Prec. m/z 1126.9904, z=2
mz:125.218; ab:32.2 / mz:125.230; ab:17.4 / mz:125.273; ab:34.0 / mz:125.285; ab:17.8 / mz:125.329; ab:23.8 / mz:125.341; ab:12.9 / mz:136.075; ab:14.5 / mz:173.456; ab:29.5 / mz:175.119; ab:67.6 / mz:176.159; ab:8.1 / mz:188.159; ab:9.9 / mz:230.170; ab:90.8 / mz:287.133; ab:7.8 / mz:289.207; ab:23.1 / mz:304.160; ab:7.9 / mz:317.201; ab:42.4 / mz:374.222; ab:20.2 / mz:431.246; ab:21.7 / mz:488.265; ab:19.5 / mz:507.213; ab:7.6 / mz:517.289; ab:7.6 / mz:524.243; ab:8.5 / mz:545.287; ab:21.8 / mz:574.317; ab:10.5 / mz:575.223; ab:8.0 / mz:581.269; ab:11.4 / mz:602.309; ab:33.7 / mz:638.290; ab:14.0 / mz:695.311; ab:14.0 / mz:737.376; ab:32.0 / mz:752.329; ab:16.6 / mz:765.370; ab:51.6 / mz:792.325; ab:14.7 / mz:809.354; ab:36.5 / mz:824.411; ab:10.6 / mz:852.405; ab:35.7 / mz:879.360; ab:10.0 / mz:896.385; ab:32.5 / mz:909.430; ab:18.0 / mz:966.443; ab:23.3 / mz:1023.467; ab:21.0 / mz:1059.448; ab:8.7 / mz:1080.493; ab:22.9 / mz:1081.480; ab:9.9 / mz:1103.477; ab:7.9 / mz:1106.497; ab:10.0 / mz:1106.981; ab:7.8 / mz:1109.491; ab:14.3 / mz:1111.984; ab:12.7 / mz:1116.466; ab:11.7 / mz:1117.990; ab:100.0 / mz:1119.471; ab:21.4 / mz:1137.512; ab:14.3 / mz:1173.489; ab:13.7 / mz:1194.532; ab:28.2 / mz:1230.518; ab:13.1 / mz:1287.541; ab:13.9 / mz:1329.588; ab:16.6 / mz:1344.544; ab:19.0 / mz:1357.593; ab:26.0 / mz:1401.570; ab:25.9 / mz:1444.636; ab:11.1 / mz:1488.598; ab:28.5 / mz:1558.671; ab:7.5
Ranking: {"(tmt)-SGGGGGYSGGGGGGYSGGGGGGYER": "confident, 99%"}
Formula: C89[13C]4H134N29[15N]O36
Calculated monoisotopic mass: 2251.9682 Da
Precursor mass error: -0.8 ppm
Matched intensity: 79%
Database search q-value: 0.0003
Organism: Arabidopsis thaliana
Neutral mass: 2251.966 Da
Order not shown by the fragments: G22-Y23
Identified fragments:
- 136.08: imm(Y)
- 175.12: y1
- 230.17: tag ion
- 287.13: y2-NH3
- 289.21: a1
- 304.16: y2
- 317.20: b1
- 374.22: b2
- 431.25: b3
- 488.27: b4
- 507.21: y4-NH3
- 517.29: a5
- 524.24: y4
- 545.29: b5
- 574.32: a6
- 581.27: y5
- 602.31: b6
- 638.29: y6
- 695.31: y7
- 737.38: a7
- 752.33: y8
- 765.37: b7
- 792.33: y9-NH3
- 809.35: y9
- 824.41: a8
- 852.41: b8
- 879.36: y10-NH3
- 896.39: y10
- 909.43: b9
- 966.44: b10
- 1023.47: b11
- 1059.45: y11
- 1080.49: b12
- 1116.47: y12
- 1117.99: prec-H2O++
- 1137.51: b13
- 1173.49: y13
- 1194.53: b14
- 1230.52: y14
- 1287.54: y15
- 1344.54: y16
- 1357.59: b15
- 1401.57: y17
- 1444.64: b16
- 1488.60: y18
- 1558.67: b18

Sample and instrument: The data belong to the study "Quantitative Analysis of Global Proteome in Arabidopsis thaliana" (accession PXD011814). Source organism: Arabidopsis thaliana. Sample details: material: seedling. Proteolysis: trypsin. How were the spectra acquired? On Q Exactive, using HCD.